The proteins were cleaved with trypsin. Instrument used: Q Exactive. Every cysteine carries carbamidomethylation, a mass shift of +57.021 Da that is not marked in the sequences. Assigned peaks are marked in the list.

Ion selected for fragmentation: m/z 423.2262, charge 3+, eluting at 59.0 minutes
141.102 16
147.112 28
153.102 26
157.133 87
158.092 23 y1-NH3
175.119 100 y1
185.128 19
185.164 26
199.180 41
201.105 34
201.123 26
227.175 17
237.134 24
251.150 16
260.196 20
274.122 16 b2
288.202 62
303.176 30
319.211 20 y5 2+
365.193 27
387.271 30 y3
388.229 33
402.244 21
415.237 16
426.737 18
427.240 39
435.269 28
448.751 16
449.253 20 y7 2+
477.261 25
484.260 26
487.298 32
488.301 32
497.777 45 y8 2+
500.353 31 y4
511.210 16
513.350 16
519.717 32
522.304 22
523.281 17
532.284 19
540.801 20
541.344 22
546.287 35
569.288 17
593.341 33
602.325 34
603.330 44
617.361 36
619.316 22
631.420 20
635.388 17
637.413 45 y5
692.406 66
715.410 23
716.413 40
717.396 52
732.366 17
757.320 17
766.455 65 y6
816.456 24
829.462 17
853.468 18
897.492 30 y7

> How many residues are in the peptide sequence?
The peptide is 10 residues long.

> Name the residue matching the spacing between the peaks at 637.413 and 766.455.
The residue matching the gap of 129.042 is glutamate (E), residue mass 129.043.

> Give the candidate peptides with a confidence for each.
1. ICPMEHILVR	confident

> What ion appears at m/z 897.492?
m/z: 897.492 | Ion: y7 | Description: the last 7 residues (MEHILVR), charge 1+

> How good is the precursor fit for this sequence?
Error -0.7 ppm vs. calculated m/z 423.2265.

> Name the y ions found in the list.
y1, y3, y4, y5, y6, y7 and y8.